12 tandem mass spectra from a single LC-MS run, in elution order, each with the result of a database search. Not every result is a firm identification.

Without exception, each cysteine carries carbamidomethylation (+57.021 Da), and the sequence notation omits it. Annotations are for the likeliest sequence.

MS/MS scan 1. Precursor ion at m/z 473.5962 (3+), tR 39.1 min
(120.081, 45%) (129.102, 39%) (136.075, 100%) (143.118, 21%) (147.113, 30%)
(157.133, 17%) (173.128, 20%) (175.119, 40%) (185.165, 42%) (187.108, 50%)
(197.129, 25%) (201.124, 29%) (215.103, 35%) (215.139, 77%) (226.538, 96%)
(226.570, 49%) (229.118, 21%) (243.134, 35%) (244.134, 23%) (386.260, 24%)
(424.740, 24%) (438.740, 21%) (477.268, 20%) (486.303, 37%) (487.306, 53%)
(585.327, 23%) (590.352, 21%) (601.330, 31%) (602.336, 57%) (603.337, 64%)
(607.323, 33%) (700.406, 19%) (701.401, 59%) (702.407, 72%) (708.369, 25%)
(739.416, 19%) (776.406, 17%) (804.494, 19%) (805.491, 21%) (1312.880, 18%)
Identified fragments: y1 (147.113), y4 (477.268), y5 (590.352), b2 (229.118), y1-H2O (129.102), a2 (201.124)
Leading candidate: IDVGTETIIDKSK (strong)
Backbone bonds with an ion: 4 of 12; Stretches of unproven order: I1-D2, V3-I8, D10-S12

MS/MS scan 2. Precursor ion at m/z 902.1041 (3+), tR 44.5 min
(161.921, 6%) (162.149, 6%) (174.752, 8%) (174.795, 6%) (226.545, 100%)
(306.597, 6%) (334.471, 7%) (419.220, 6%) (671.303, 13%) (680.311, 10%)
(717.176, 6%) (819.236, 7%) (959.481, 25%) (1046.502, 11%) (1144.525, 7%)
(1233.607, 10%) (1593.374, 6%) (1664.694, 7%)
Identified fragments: y5 (419.220), y11 (959.481), y12 (1046.502), b10 (1144.525), b12++ (680.311), b12-H2O++ (671.303)
Leading candidate: TNHYGHTGYINTISVSPDGSLAASGGK (weak)

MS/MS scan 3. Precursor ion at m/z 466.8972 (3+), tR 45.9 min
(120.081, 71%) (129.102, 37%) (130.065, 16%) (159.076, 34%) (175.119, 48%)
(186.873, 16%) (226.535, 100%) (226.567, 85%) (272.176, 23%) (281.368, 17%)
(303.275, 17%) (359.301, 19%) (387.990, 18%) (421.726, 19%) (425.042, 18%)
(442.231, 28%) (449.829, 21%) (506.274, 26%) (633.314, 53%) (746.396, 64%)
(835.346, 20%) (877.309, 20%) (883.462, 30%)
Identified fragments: y1 (175.119), y5 (633.314), y6 (746.396), y7 (883.462), y7++ (442.231), b2 (159.076)
Leading candidate: TGEDIHINWTGR (strong)
Backbone bonds with an ion: 5 of 11; Stretches of unproven order: T1-G2, E3-I5, N8-G11

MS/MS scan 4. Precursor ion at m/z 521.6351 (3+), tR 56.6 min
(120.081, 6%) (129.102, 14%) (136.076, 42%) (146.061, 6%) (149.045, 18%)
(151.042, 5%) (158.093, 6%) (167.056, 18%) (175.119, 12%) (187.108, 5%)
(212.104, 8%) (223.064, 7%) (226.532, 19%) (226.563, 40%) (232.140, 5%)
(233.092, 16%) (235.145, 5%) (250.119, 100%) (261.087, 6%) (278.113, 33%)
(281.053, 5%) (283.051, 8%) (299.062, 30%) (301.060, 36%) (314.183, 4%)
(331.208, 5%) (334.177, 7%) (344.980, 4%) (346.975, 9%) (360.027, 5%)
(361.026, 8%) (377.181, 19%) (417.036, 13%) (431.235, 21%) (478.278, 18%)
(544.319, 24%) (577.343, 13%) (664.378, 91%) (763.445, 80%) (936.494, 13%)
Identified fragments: y1 (175.119), y4 (431.235), y5 (544.319), y1-NH3 (158.093), immonium Y (136.076)
Leading candidate: IKTLAYDTILANAR (weak)

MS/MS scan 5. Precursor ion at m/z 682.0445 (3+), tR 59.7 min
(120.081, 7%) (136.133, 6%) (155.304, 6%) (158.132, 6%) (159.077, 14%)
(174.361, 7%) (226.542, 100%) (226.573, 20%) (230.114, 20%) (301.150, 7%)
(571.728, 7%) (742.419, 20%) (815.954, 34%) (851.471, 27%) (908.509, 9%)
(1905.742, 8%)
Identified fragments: y13++ (742.419), y14++ (815.954), y15++ (851.471), b2 (159.077), b3 (230.114), immonium F (120.081)
Leading candidate: SAALAFAEITEKEVRPVGR (strong)
Backbone bonds with an ion: 5 of 18; Stretches of unproven order: S1-A2, A7-R19

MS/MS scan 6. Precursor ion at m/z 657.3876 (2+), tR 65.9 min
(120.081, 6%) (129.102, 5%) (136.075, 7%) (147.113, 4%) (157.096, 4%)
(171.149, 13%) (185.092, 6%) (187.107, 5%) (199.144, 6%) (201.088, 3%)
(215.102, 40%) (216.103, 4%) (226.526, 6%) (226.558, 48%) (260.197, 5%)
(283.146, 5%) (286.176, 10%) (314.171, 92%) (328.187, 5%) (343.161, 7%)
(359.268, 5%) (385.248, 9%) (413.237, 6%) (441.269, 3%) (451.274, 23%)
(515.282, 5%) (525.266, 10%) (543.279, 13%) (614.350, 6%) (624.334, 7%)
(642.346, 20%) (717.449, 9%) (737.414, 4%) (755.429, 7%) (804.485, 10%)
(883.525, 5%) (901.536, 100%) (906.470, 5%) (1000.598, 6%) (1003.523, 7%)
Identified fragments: y1 (147.113), y2 (260.197), y3 (359.268), y7 (717.449), y8 (804.485), y9 (901.536), y9++ (451.274), y10 (1000.598), b2 (215.102), b3 (314.171), b4 (413.237), y1-H2O (129.102), y9-H2O (883.525), a2 (187.107), a3 (286.176), PS-CO internal (157.096), VV-CO internal (171.149), PS internal (185.092), VV internal (199.144), PSAS internal (343.161), PSASSL internal (543.279)
Leading candidate: VDVVPSASSLVIK (very strong)
Backbone bonds with an ion: 8 of 12; Stretches of unproven order: V1-D2, A7-L10

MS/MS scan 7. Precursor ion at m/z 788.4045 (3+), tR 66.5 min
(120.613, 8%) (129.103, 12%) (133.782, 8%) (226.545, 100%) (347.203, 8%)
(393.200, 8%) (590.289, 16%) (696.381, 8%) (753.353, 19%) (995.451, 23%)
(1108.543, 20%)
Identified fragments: y3 (347.203), y6 (590.289), y7 (753.353), y9 (995.451), y10 (1108.543)
Leading candidate: SLKNYPDPNLIINQYGADATR (strong)
Backbone bonds with an ion: 5 of 20; Stretches of unproven order: S1-I11, N13-Q14, G16-D18, A19-R21

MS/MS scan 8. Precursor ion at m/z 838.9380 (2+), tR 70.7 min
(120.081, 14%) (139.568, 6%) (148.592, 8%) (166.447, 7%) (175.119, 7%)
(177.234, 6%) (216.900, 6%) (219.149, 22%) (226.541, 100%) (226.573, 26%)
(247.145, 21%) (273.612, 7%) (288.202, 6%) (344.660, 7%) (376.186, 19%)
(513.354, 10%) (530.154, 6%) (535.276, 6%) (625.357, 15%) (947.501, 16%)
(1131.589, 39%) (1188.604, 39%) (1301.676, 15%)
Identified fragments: y1 (175.119), y5 (535.276), y9 (947.501), y11 (1131.589), y12 (1188.604), y13 (1301.676), b2 (247.145), b3 (376.186), a2 (219.149), immonium F (120.081)
Leading candidate: FVEIGPSPTLTGMATR (strong)
Backbone bonds with an ion: 7 of 15; Stretches of unproven order: F1-V2, P6-S7, P8-T11, G12-T15

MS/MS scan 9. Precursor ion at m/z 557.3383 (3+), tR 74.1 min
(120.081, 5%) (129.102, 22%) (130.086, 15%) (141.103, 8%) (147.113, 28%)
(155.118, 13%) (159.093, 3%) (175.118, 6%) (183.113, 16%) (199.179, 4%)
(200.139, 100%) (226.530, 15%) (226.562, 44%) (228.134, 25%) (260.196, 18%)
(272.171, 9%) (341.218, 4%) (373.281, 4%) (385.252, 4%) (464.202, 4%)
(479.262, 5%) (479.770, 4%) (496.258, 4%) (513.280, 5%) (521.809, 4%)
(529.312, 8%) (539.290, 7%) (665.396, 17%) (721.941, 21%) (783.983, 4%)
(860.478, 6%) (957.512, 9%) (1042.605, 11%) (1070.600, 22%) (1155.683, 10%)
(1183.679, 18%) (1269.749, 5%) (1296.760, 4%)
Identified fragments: y1 (147.113), y2 (260.196), y3 (373.281), y12++ (665.396), y13++ (721.941), b2 (228.134), b3 (341.218), y1-H2O (129.102), y1-NH3 (130.086), a2 (200.139), immonium F (120.081)
Leading candidate: NILGGTVFREPIILK (strong)
Backbone bonds with an ion: 5 of 14; Stretches of unproven order: N1-I2, G4-I12

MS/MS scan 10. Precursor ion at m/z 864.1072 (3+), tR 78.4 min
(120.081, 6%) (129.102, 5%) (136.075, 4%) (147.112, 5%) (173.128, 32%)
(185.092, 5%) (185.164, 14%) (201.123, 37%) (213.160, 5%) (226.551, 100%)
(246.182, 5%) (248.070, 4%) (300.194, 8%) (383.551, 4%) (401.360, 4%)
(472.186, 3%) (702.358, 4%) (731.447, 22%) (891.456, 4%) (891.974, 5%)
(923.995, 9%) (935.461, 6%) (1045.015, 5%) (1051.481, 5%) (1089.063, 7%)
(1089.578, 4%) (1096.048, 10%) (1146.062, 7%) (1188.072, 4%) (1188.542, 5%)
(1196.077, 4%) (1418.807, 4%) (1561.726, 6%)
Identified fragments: y1 (147.112), y2 (246.182), y6 (731.447), y16++ (891.456), y19++ (1045.015), y21++ (1146.062), b2 (201.123), b3 (300.194), y1-H2O (129.102), a2 (173.128), immonium F (120.081), immonium Y (136.075)
Leading candidate: SLVTTGYSPEHDVSGITDPFLQVK (strong)
Backbone bonds with an ion: 7 of 23; Stretches of unproven order: S1-L2, G6-S8, P9-D18, P19-Q22

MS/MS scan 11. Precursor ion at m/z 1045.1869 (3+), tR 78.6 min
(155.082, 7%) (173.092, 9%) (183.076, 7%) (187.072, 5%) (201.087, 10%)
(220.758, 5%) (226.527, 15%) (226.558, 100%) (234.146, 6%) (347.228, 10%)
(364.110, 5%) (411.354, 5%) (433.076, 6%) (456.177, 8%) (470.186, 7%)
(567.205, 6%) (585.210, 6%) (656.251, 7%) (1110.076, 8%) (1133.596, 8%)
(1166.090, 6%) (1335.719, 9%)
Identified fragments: y2 (234.146), y3 (347.228), y23++ (1110.076), b2 (201.087), b2-H2O (183.076), b5-H2O (470.186), b6-H2O (585.210), b7-H2O (656.251), a2 (173.092)
Leading candidate: EAEGTDALQGFQITHSLGGGTGAGM[Oxidation]GTLLISK (weak)

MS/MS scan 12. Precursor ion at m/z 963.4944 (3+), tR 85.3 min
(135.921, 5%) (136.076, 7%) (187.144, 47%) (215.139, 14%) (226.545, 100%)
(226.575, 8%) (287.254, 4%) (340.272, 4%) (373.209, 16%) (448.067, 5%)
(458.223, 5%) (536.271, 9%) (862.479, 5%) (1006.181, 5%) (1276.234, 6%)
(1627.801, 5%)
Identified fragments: y3 (373.209), y4 (536.271), y7 (862.479), b2 (215.139), b4 (458.223), a2 (187.144), immonium Y (136.076)
Leading candidate: TIENVNVIISTYHDAALGDVQVYPEK (weak)

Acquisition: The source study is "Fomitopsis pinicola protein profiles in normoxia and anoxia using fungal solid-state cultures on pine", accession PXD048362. The sample was taken from Fomitopsis pinicola. Proteolysis: trypsin. Measured on Orbitrap Exploris 480.